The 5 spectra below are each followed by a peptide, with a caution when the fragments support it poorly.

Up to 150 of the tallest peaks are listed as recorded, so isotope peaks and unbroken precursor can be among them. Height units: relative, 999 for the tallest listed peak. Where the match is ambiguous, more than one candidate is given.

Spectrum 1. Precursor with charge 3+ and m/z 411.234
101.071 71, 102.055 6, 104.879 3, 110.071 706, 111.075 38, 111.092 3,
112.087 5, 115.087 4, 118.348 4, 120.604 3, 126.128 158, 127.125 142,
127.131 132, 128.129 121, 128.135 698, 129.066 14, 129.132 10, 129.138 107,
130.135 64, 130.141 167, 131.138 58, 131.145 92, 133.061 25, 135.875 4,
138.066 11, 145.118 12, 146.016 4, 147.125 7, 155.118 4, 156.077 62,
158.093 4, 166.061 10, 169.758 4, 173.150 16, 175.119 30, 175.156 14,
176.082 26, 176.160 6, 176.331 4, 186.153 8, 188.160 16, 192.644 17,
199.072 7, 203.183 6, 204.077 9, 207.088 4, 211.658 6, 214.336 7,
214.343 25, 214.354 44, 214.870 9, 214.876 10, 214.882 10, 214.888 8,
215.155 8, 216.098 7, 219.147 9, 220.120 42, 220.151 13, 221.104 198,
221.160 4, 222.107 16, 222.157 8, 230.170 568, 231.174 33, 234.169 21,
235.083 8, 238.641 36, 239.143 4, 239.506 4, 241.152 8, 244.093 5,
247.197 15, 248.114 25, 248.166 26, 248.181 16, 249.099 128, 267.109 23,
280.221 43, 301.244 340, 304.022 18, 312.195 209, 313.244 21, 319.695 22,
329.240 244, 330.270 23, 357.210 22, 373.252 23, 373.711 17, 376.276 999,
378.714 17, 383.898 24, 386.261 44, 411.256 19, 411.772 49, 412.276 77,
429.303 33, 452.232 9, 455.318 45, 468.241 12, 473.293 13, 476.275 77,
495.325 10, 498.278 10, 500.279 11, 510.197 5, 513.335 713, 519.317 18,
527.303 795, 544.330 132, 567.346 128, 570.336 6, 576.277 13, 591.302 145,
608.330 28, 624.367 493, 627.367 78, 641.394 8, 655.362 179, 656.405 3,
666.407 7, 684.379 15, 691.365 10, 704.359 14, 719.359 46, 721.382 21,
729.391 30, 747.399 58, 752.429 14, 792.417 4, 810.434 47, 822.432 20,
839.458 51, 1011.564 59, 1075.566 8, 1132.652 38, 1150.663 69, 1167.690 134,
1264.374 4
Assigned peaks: -
Peptide candidates: unidentified
Precursor neutral mass: 1230.680 Da

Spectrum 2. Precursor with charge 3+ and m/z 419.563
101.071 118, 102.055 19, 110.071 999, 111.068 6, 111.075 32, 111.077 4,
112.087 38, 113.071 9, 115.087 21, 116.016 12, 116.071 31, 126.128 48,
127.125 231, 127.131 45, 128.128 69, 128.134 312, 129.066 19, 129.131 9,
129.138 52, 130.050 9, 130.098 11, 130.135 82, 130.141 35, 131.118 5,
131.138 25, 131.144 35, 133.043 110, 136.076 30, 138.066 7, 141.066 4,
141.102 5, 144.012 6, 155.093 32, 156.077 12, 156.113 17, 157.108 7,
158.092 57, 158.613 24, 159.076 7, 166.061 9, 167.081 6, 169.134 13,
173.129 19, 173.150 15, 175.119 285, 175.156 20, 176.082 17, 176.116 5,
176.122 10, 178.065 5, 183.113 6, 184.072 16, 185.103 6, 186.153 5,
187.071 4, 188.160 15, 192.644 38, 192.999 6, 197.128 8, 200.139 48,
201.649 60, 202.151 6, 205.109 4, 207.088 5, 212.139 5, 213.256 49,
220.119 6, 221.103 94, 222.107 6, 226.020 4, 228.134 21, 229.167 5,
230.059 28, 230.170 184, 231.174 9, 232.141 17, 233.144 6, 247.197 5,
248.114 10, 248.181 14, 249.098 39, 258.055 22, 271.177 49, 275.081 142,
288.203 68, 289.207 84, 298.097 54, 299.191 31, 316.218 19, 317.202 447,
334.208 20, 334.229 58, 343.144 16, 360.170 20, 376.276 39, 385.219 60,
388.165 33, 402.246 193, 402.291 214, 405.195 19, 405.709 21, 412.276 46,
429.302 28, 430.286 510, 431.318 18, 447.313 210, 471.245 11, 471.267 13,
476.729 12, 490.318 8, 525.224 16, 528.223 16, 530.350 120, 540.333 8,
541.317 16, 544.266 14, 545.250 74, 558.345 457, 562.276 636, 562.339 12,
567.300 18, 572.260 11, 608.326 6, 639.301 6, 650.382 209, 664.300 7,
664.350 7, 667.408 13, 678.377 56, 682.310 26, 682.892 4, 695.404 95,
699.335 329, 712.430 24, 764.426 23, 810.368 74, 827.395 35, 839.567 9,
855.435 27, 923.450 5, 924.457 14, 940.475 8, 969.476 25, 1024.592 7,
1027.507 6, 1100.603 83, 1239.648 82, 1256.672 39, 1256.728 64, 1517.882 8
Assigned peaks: y1 at 175.119 | y2 at 288.203 | y3 at 402.246 | y4 at 562.276 | y5 at 699.335 | y6 at 827.395 | y7 at 940.475 | b1 at 317.202 | b2 at 430.286 | b3 at 558.345 | b4 at 695.404 | b5 at 855.435 | b6 at 969.476 | y1-H2O at 157.108 | y1-NH3 at 158.092 | y2-NH3 at 271.177 | y3-NH3 at 385.219 | y4-H2O at 544.266 | y4-NH3 at 545.250 | y5-NH3 at 682.310 | y6-NH3 at 810.368 | y7-NH3 at 923.450 | b2-H2O at 412.276 | b3-H2O at 540.333 | b3-NH3 at 541.317 | b4-NH3 at 678.377 | b6-NH3^2 at 476.729 | a1 at 289.207 | a2 at 402.291 | a3 at 530.350 | a4 at 667.408 | prec at 1256.672 | int(NI-CO) at 200.139 | int(NI) at 228.134 | int(C(cam)N) at 275.081 | int(HC(cam)) at 298.097 | int(C(cam)NI) at 388.165 | int(HC(cam)NI) at 525.224 | Q immonium at 101.071 | H immonium at 110.071 | R-NH3 immonium at 112.087 | C(cam) immonium at 133.043 | tag ion at 230.170 | reporter ion at 126.128 | reporter ion at 127.125 | reporter ion at 127.131 | reporter ion at 128.128 | reporter ion at 128.134 | reporter ion at 129.131 | reporter ion at 129.138 | reporter ion at 130.135 | reporter ion at 130.141 | reporter ion at 131.138 | reporter ion at 131.144 | H immonium 13C at 111.075 | tag ion 13C at 231.174
Peptide candidates:
- (tmt)-SIQHC(cam)NIR (0.99)
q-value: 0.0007; From protein: Fibrillin-1 (FBN1, P35555); Taxon: Homo sapiens; Precursor neutral mass: 1255.667 Da

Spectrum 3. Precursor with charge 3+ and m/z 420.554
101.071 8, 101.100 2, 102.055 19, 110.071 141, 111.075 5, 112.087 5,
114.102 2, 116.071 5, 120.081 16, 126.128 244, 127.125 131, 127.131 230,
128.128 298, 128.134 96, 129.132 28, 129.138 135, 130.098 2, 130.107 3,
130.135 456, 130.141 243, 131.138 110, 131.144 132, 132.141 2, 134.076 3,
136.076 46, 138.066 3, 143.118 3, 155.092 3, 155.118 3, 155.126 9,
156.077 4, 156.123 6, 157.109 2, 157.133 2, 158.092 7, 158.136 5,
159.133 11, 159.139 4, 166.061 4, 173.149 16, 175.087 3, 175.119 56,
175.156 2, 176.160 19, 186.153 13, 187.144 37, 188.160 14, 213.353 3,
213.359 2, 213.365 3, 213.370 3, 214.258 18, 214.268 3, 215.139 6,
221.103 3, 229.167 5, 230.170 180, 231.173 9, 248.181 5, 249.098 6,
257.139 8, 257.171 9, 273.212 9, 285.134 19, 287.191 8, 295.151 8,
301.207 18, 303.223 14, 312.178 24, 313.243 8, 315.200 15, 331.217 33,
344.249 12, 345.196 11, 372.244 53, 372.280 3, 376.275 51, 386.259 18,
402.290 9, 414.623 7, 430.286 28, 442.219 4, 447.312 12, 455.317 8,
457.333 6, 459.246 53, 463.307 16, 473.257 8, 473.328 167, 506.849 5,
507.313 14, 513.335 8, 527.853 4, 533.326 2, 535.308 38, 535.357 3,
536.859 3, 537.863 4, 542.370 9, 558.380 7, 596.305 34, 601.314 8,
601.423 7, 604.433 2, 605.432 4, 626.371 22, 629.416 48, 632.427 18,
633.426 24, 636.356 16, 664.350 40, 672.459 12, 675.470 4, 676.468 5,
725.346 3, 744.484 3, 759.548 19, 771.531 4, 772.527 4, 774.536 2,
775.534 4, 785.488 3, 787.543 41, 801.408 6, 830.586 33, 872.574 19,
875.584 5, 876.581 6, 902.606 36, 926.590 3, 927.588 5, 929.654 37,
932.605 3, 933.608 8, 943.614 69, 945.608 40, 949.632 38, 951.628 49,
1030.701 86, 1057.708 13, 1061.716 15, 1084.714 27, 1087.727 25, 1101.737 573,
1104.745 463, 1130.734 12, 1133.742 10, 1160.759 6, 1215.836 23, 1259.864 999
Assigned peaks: y1 at 175.119 | y2 at 312.178 | y3 at 459.246 | y4 at 596.305 | y5 at 725.346 | b1 at 301.207 | b2 at 372.244 | b3 at 535.308 | b4 at 664.350 | b5 at 801.408 | y1-H2O at 157.109 | y1-NH3 at 158.092 | y2-NH3 at 295.151 | y3-NH3 at 442.219 | a1 at 273.212 | a2 at 344.249 | a3 at 507.313 | a4 at 636.356 | E immonium at 102.055 | H immonium at 110.071 | R-NH3 immonium at 112.087 | F immonium at 120.081 | Y immonium at 136.076 | tag ion at 230.170 | reporter ion at 126.128 | reporter ion at 127.125 | reporter ion at 127.131 | reporter ion at 128.128 | reporter ion at 128.134 | reporter ion at 129.132 | reporter ion at 129.138 | reporter ion at 130.135 | reporter ion at 130.141 | reporter ion at 131.138 | reporter ion at 131.144 | H immonium 13C at 111.075 | reporter ion 13C at 132.141 | tag ion 13C at 231.173
Peptide candidates:
- (tmt)-AAYEHFHR (0.90)
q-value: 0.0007; From protein: Periplakin (PPL, O60437); Taxon: Homo sapiens; Precursor neutral mass: 1258.640 Da

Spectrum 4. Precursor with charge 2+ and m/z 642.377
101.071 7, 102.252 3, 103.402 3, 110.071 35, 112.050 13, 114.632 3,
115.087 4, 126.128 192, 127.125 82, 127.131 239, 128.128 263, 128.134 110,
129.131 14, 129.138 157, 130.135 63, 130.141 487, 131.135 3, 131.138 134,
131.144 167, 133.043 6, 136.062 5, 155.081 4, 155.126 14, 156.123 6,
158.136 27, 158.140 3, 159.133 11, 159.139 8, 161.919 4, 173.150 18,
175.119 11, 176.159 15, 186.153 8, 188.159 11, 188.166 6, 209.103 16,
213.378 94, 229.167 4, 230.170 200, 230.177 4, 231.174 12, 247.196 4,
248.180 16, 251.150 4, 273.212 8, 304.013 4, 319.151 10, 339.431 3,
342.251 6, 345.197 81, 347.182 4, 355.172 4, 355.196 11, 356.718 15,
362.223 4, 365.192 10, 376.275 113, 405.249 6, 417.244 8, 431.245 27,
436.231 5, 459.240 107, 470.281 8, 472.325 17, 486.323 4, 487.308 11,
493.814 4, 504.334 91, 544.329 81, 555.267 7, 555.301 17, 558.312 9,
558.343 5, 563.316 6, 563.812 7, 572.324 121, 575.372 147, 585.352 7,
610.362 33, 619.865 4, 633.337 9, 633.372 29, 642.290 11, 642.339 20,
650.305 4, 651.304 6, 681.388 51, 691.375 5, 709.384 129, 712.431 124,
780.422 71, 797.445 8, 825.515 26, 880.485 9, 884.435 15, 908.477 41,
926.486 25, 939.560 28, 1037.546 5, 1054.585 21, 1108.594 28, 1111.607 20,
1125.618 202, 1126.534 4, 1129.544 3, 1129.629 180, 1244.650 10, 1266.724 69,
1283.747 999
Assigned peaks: y1 at 376.275 | y2 at 504.334 | y3 at 575.372 | y4 at 712.431 | y4^2 at 356.718 | y5 at 825.515 | y6 at 939.560 | y6^2 at 470.281 | b1 at 345.197 | b2 at 459.240 | b3 at 572.324 | b4 at 709.384 | b4^2 at 355.196 | b5 at 780.422 | b6 at 908.477 | y2-H2O at 486.323 | y2-NH3 at 487.308 | y3-NH3 at 558.343 | b3-NH3 at 555.301 | b4-H2O at 691.375 | a2 at 431.245 | a3 at 544.329 | a4 at 681.388 | a6 at 880.485 | prec-H2O^2 at 633.372 | prec at 1283.747 | int(NLH) at 365.192 | int(NLHA) at 436.231 | Q immonium at 101.071 | H immonium at 110.071 | tag ion at 230.170 | reporter ion at 126.128 | reporter ion at 127.125 | reporter ion at 127.131 | reporter ion at 128.128 | reporter ion at 128.134 | reporter ion at 129.131 | reporter ion at 129.138 | reporter ion at 130.135 | reporter ion at 130.141 | reporter ion at 131.135 | reporter ion at 131.138 | reporter ion at 131.144 | tag ion 13C at 231.174
Peptide candidates:
- (tmt)-DNLHAQK(tmt) (0.99)
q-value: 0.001; From protein: Protein-arginine deiminase type-1 (PADI1, Q9ULC6); Taxon: Homo sapiens; Precursor neutral mass: 1282.739 Da

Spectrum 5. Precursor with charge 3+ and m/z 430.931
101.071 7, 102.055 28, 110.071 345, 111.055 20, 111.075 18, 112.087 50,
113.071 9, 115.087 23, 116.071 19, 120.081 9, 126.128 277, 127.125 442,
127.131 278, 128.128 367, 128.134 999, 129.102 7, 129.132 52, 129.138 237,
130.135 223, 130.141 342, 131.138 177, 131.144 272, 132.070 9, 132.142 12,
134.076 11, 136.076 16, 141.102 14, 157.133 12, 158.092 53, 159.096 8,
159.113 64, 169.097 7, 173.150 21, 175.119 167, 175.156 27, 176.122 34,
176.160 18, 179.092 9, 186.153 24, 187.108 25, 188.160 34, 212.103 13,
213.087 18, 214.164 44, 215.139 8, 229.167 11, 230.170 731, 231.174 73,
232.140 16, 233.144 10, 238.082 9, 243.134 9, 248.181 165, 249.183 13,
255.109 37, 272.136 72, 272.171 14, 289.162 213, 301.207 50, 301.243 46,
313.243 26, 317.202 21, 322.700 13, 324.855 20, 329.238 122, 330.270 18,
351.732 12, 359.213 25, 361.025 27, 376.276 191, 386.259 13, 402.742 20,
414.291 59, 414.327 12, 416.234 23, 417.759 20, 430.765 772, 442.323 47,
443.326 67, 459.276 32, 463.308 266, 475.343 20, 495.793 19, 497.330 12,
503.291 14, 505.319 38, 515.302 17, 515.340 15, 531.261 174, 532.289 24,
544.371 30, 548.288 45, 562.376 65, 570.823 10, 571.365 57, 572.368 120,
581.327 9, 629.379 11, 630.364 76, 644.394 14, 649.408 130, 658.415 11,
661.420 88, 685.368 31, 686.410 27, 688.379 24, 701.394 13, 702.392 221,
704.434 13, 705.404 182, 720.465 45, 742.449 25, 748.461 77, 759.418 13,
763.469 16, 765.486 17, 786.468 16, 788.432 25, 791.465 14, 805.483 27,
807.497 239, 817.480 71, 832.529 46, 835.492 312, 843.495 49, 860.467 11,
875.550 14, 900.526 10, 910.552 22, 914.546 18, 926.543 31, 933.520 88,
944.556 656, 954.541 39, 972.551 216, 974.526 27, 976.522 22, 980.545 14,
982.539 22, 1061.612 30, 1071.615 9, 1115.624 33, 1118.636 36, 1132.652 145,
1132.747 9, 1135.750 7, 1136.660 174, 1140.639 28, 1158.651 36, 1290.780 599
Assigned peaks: y1 at 376.276 | y2 at 505.319 | y3 at 661.420 | y6^2 at 495.793 | b1 at 301.207 | b2 at 414.291 | b3 at 515.340 | b4 at 630.364 | b5 at 786.468 | y3-NH3 at 644.394 | y3-NH3^2 at 322.700 | y4-NH3 at 759.418 | y5-NH3 at 860.467 | b3-H2O at 497.330 | prec at 1290.780 | E immonium at 102.055 | R-NH3 immonium at 112.087 | tag ion at 230.170 | reporter ion at 126.128 | reporter ion at 127.125 | reporter ion at 127.131 | reporter ion at 128.128 | reporter ion at 128.134 | reporter ion at 129.132 | reporter ion at 129.138 | reporter ion at 130.135 | reporter ion at 130.141 | reporter ion at 131.138 | reporter ion at 131.144 | reporter ion 13C at 132.142 | tag ion 13C at 231.174
Peptide candidates:
- (tmt)-ALTDREK(tmt) (0.70)
- (tmt)-AITDREK(tmt) (0.20)
Leucine and isoleucine cannot be told apart here.
Precursor neutral mass: 1289.771 Da

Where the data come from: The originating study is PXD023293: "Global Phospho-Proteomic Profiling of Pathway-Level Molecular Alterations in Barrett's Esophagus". The material is from Homo sapiens. Proteolytic enzyme: trypsin. Tandem mass spectra were obtained on Q Exactive HF-X. Charge deconvolution was applied to those fragments whose charge was readable.